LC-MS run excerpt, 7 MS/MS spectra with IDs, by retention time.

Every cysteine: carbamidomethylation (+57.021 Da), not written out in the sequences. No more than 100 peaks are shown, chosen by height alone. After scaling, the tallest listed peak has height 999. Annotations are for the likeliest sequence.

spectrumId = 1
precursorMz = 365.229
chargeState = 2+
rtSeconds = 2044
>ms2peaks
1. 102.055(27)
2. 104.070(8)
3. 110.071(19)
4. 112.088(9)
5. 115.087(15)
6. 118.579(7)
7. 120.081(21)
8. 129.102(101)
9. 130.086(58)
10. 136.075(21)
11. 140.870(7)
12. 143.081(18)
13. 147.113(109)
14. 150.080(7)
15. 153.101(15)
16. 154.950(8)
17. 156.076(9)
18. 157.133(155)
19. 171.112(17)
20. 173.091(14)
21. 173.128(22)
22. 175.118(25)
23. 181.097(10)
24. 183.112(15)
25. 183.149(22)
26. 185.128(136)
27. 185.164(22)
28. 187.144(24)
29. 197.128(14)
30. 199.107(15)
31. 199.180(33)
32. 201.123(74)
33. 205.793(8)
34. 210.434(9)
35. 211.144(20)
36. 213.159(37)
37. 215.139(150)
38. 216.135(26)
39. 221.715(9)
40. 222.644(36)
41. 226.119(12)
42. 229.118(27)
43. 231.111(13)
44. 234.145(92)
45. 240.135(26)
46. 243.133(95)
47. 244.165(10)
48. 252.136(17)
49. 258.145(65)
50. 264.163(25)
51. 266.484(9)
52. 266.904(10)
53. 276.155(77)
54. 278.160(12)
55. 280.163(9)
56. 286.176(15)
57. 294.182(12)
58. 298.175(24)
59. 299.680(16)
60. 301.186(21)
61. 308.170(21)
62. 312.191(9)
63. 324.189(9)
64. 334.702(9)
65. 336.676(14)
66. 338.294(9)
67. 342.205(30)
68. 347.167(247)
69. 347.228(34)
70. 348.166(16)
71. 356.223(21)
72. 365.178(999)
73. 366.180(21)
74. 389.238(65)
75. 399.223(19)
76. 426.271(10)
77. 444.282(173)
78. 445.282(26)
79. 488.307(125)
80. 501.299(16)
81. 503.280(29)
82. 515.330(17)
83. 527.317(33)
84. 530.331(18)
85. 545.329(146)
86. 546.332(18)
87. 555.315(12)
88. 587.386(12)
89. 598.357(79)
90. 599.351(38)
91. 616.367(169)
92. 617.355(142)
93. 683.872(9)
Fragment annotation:
147.113 y1
234.145 y2
347.228 y3
444.282 y4
222.644 y4²⁺
545.329 y5
616.367 y6
185.128 b2
286.176 b3
129.102 y1-H2O
130.086 y1-NH3
216.135 y2-H2O
426.271 y4-H2O
527.317 y5-H2O
264.163 y5-H2O²⁺
598.357 y6-H2O
299.680 y6-H2O²⁺
157.133 a2
356.223 parent-H2O²⁺
280.163 int(PLS-H2O)
294.182 int(TPL-H2O)
298.175 int(PLS)
312.191 int(TPL)
399.223 int(TPLS)
445.282 y4 13C
546.332 y5 13C
First choice: LATPLSK, secure
Backbone bonds with an ion: 6 of 6

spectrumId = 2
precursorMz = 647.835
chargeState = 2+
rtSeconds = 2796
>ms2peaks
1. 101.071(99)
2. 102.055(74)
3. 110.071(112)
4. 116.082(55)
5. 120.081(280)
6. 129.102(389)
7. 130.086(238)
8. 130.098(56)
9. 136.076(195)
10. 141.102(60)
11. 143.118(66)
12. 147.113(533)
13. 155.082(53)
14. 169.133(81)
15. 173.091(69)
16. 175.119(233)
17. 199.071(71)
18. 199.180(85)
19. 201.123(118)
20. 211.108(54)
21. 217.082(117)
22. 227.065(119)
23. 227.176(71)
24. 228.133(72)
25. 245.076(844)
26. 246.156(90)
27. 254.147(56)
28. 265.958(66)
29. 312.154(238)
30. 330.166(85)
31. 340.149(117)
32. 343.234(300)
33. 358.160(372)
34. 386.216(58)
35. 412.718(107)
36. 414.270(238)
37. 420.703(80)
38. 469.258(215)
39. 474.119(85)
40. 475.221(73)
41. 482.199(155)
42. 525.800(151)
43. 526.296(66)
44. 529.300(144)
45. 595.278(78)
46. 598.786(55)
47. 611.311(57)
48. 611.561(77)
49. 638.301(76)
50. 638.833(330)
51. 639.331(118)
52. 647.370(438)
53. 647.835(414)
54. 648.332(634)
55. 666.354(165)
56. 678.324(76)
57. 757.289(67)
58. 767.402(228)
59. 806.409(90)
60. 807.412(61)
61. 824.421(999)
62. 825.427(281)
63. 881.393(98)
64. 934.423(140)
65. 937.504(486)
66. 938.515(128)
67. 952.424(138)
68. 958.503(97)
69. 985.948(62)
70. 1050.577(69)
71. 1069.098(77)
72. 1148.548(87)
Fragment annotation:
147.113 y1
343.234 y3
414.270 y4
529.300 y5
666.354 y6
767.402 y7
824.421 y8
412.718 y8²⁺
937.504 y9
469.258 y9²⁺
1050.577 y10
525.800 y10²⁺
245.076 b2
358.160 b3
881.393 b8
952.424 b9
1148.548 b11
129.102 y1-H2O
130.086 y1-NH3
806.409 y8-H2O
227.065 b2-H2O
340.149 b3-H2O
611.311 b6-H2O
934.423 b9-H2O
102.055 a1
217.082 a2
330.166 a3
638.833 parent-H2O²⁺
647.835 parent²⁺
199.180 int(IL-CO)
227.176 int(IL)
110.071 immonium H
639.331 parent-H2O²⁺ 13C
648.332 parent²⁺ 13C
807.412 y8-H2O 13C
825.427 y8 13C
938.515 y9 13C
First choice: EDILGTHDAPVK, secure
Backbone bonds with an ion: 9 of 11

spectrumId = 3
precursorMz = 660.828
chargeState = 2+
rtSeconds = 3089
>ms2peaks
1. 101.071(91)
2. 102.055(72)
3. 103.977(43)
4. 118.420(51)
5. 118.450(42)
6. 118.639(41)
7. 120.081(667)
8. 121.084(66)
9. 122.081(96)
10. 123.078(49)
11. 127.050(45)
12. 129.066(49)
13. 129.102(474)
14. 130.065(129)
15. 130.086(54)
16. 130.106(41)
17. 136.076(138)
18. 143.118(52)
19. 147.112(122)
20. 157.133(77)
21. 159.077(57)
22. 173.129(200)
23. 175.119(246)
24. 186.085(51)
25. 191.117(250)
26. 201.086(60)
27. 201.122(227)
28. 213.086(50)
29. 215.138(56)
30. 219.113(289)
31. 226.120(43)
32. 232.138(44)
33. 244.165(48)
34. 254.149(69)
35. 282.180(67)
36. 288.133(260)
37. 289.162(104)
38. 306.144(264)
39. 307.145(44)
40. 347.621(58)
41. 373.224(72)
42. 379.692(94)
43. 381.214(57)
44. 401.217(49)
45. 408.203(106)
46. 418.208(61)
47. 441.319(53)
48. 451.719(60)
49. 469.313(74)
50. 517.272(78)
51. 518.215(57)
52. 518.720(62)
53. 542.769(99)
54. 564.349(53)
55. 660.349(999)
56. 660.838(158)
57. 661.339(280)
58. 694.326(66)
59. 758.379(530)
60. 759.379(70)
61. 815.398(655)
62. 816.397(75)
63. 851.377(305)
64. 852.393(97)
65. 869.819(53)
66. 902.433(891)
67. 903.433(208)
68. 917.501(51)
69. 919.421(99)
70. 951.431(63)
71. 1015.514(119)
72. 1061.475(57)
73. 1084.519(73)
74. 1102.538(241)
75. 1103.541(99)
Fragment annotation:
175.119 y1
289.162 y2
418.208 y3
517.272 y4
758.379 y7
379.692 y7²⁺
815.398 y8
408.203 y8²⁺
902.433 y9
451.719 y9²⁺
1015.514 y10
1102.538 y11
219.113 b2
306.144 b3
542.769 y11-H2O²⁺
288.133 b3-H2O
401.217 b4-H2O
191.117 a2
159.077 int(AS)
173.129 int(SL-CO)
201.122 int(SL)
102.055 immonium E
120.081 immonium F
121.084 immonium F 13C
307.145 b3 13C
759.379 y7 13C
816.397 y8 13C
903.433 y9 13C
1103.541 y11 13C
First choice: FASLSGPGSVENR, secure
Backbone bonds with an ion: 9 of 12

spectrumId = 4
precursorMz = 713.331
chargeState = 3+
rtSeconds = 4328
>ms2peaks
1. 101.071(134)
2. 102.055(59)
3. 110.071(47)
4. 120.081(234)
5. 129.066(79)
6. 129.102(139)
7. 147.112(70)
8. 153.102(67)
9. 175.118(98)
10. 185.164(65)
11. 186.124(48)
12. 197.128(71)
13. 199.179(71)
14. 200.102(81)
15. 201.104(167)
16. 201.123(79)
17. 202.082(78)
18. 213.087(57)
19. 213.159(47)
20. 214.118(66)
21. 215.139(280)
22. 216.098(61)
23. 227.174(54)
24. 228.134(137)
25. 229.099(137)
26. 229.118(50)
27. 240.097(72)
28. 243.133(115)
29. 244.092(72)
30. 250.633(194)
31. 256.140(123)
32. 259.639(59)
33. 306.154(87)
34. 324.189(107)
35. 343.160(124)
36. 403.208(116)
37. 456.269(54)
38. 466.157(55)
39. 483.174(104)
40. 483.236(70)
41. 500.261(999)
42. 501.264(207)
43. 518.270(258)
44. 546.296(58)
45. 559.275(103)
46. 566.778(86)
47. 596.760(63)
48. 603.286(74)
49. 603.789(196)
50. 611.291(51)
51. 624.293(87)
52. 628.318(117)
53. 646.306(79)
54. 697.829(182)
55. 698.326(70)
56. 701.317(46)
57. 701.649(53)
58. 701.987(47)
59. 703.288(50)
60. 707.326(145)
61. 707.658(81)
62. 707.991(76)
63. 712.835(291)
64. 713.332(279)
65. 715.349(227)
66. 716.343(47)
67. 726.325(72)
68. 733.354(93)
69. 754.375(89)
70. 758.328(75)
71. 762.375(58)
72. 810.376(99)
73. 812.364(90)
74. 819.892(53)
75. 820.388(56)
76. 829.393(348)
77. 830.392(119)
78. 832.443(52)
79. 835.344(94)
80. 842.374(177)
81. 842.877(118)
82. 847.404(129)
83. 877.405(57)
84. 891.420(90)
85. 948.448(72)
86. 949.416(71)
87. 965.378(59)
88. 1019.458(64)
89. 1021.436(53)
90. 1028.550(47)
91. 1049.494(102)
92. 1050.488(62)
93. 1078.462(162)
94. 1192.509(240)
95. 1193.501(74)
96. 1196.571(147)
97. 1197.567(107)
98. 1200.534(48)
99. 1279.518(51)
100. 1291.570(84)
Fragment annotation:
175.118 y1
546.296 y4
762.375 y6
1019.458 y8
566.778 y9²⁺
624.293 y10²⁺
697.829 y11²⁺
754.375 y12²⁺
819.892 y13²⁺
877.405 y14²⁺
891.420 b7
240.097 b2-NH3
483.174 b4-NH3
726.325 b6-H2O
101.071 a1
707.326 parent-H2O³⁺
713.332 parent³⁺
102.055 immonium E
120.081 immonium F
698.326 y11²⁺ 13C
707.658 parent-H2O³⁺ 13C
707.991 parent-H2O³⁺ 13C2
820.388 y13²⁺ 13C
First choice: QQQDMIFDLQETDKENR, secure
Backbone bonds with an ion: 10 of 16

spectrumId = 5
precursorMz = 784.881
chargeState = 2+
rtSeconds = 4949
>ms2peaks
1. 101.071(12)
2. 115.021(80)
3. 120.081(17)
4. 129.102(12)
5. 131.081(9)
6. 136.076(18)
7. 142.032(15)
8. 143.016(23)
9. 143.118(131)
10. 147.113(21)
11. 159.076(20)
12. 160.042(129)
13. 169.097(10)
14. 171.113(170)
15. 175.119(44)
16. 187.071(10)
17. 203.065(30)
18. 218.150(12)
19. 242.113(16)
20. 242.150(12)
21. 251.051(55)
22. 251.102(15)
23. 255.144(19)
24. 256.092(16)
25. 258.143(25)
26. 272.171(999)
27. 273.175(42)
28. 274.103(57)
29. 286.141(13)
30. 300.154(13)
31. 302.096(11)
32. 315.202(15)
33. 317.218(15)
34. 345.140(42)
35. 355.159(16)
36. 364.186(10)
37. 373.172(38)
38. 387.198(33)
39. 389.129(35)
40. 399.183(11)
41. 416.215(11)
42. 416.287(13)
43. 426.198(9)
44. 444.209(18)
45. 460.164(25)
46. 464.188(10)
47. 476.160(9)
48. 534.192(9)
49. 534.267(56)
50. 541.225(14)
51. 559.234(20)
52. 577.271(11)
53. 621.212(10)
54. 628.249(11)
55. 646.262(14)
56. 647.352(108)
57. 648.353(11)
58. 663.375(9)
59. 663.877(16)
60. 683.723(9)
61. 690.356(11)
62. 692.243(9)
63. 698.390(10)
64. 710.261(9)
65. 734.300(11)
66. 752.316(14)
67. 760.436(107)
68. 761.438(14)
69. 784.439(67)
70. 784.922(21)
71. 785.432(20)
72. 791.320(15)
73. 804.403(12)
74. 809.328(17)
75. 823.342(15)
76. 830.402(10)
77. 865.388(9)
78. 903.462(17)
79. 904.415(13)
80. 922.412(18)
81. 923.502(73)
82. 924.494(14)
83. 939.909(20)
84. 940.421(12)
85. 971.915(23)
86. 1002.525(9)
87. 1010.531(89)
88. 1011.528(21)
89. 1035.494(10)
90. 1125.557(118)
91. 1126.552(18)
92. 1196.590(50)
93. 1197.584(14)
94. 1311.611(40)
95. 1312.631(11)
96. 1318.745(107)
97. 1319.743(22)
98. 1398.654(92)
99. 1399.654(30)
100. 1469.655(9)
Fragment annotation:
175.119 y1
272.171 y2
387.198 y3
534.267 y4
647.352 y5
760.436 y6
923.502 y7
1010.531 y8
1125.557 y9
1196.590 y10
1311.611 y11
1398.654 y12
171.113 b2
258.143 b3
373.172 b4
444.209 b5
559.234 b6
646.262 b7
809.328 b8
922.412 b9
1035.494 b10
255.144 y2-NH3
355.159 b4-H2O
426.198 b5-H2O
541.225 b6-H2O
628.249 b7-H2O
791.320 b8-H2O
904.415 b9-H2O
143.118 a2
416.215 a5
131.081 int(AS-CO)
159.076 int(AS)
187.071 int(DA)
203.065 int(SD)
251.102 int(SY)
256.092 int(ASD-H2O)
274.103 int(ASD)
302.096 int(DAD)
345.140 int(ASDA)
364.186 int(SYL)
389.129 int(SDAD)
120.081 immonium F
136.076 immonium Y
273.175 y2 13C
648.353 y5 13C
761.438 y6 13C
1011.528 y8 13C
1126.552 y9 13C
1197.584 y10 13C
1399.654 y12 13C
First choice: VASDADSYLLFDPR, secure
Backbone bonds with an ion: 12 of 13

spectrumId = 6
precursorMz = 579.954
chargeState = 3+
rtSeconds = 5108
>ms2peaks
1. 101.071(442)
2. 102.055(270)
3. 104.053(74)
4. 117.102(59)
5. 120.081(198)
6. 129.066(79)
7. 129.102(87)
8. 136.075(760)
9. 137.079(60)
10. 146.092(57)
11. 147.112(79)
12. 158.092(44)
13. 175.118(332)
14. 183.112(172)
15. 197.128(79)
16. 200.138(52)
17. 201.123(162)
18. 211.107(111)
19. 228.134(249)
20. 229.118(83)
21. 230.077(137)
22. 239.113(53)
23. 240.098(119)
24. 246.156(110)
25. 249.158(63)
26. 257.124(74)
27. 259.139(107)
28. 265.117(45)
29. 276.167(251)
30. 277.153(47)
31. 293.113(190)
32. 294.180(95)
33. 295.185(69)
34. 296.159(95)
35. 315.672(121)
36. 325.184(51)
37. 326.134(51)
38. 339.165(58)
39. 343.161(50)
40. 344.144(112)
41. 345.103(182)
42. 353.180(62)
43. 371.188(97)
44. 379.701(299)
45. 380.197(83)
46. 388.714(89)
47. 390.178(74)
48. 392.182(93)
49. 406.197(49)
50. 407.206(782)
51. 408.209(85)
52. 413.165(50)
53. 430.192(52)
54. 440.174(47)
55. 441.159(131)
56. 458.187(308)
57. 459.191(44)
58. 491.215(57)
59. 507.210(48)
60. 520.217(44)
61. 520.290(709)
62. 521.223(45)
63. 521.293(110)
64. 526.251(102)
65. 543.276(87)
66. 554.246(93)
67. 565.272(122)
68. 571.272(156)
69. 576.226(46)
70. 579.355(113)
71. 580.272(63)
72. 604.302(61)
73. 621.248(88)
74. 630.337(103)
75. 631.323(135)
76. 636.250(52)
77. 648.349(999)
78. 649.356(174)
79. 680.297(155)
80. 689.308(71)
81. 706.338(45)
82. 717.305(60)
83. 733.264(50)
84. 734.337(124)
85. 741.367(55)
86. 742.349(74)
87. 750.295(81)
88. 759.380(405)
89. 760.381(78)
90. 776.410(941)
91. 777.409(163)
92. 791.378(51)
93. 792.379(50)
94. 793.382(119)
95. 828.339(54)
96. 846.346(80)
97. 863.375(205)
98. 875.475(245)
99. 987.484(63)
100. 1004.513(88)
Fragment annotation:
175.118 y1
276.167 y2
407.206 y3
520.290 y4
648.349 y5
776.410 y6
875.475 y7
1004.513 y8
228.134 b2
343.161 b3
458.187 b4
571.272 b5
734.337 b6
863.375 b7
158.092 y1-NH3
259.139 y2-NH3
390.178 y3-NH3
630.337 y5-H2O
631.323 y5-NH3
315.672 y5-H2O²⁺
759.380 y6-NH3
379.701 y6-H2O²⁺
380.197 y6-NH3²⁺
987.484 y8-NH3
211.107 b2-NH3
326.134 b3-NH3
440.174 b4-H2O
441.159 b4-NH3
554.246 b5-NH3
717.305 b6-NH3
846.346 b7-NH3
200.138 a2
430.192 a4
543.276 a5
706.338 a6
201.123 int(DL-CO)
229.118 int(DL)
230.077 int(ND)
249.158 int(LY-CO)
257.124 int(QQ)
265.117 int(YE-CO)
277.153 int(LY)
293.113 int(YE)
344.144 int(DDL)
345.103 int(NDD)
392.182 int(DLY)
406.197 int(LYE)
507.210 int(DDLY)
521.223 int(DLYE)
101.071 immonium Q
102.055 immonium E
104.053 immonium M
136.075 immonium Y
137.079 immonium Y 13C
408.209 y3 13C
459.191 b4 13C
521.293 y4 13C
649.356 y5 13C
760.381 y6-NH3 13C
777.409 y6 13C
First choice: LNDDLYEVQQIMTR, secure
Backbone bonds with an ion: 12 of 13

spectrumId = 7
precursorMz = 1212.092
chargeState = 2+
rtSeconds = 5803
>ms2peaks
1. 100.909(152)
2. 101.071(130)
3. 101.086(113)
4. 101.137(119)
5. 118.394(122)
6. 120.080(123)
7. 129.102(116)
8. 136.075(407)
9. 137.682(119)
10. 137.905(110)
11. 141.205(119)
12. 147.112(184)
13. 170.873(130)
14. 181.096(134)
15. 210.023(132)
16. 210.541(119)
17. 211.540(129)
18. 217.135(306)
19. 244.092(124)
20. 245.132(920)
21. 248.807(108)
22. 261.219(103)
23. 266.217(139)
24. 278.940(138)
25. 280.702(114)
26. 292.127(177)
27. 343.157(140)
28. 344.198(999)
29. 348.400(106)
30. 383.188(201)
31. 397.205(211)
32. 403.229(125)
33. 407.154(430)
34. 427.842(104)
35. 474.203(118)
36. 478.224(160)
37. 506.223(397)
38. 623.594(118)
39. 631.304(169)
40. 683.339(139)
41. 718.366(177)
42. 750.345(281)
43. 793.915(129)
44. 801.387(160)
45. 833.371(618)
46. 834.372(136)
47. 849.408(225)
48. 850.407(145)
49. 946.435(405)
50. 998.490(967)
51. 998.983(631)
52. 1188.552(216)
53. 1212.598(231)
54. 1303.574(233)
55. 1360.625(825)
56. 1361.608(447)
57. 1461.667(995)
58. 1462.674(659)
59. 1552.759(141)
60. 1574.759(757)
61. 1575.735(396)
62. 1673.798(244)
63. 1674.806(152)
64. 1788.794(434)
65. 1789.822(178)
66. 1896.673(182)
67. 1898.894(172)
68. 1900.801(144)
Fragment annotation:
147.112 y1
397.205 y3
631.304 y5
833.371 y7
946.435 y8
1188.552 y10
1303.574 y11
1360.625 y12
1461.667 y13
1574.759 y14
1673.798 y15
245.132 b2
344.198 b3
750.345 b6
849.408 b7
129.102 y1-H2O
1898.894 y17-H2O
217.135 a2
244.092 int(QD)
292.127 int(YQ)
343.157 int(QDV)
407.154 int(YQD)
506.223 int(VYQD)
101.071 immonium Q
120.080 immonium F
136.075 immonium Y
834.372 y7 13C
850.407 b7 13C
1462.674 y13 13C
1674.806 y15 13C
First choice: MLVYQDVITGDELLSDSFSYK, secure
Backbone bonds with an ion: 13 of 20

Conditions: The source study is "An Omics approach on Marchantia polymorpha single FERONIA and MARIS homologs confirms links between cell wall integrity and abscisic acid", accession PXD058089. Derived from Marchantia polymorpha. Conditions of this sample: run type: fraction series; material: thallus with rhizoids; pooled conditions: Tak-1, Tak-2, Mpfer-1, Mpmri-1; extract: strong cation exchange fractionation; fraction: SCX fraction 6. Proteins were proteolysed with trypsin. Acquired on Q Exactive Plus with HCD.